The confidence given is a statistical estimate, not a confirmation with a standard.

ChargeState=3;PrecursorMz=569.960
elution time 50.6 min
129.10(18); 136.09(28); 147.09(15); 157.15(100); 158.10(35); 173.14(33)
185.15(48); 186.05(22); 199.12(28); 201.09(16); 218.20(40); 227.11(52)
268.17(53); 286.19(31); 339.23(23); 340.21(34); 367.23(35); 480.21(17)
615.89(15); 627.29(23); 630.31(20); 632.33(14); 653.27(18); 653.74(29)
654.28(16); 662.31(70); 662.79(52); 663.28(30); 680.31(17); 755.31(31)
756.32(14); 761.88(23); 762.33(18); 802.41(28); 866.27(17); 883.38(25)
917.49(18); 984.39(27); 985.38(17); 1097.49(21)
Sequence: unidentified
Measured neutral mass: 1706.858 Da

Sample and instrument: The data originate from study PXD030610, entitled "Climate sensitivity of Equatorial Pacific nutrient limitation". Digestion of the proteins employed trypsin. Spectra were recorded on Orbitrap Fusion using HCD fragmentation. Fragment tolerance: 0.5 m/z.